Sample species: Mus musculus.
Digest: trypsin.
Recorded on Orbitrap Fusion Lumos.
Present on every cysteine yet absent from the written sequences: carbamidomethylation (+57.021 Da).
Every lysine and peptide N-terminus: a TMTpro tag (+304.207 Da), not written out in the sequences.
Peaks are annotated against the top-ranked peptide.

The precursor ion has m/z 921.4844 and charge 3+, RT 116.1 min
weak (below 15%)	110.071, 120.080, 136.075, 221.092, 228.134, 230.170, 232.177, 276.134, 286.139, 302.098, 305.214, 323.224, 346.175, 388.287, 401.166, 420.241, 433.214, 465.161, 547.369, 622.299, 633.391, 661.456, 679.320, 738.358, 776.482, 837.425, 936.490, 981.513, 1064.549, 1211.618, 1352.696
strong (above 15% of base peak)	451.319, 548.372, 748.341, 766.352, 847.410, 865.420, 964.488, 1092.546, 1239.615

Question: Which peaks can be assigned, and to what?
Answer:
120.080 → immonium F
136.075 → immonium Y
221.092 → int(YG)
228.134 → int(VQ)
276.134 → int(QF)
286.139 → int(DGL)
302.098 → int(GED)
305.214 → cleaved tag
401.166 → int(DGLD)
420.241 → b1
451.319 → y1
465.161 → int(YGED)
548.372 → y2
622.299 → b3
661.456 → y3
679.320 → b4
738.358 → a5
748.341 → b5-H2O
766.352 → b5
776.482 → y4
837.425 → a6
847.410 → b6-H2O
865.420 → b6
936.490 → a7
964.488 → b7
1064.549 → a8
1092.546 → b8
1211.618 → a9
1239.615 → b9
1352.696 → b10

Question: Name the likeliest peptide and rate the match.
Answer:
#1 DSDGSVVQFLYGEDGLDIPK 0.99

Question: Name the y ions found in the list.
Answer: y1, y2, y3 and y4.

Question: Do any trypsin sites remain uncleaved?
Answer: None were missed.

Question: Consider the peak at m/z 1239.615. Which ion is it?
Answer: You are looking at b9 at m/z 1239.615, which corresponds to the first 9 residues (DSDGSVVQF), charge 1+.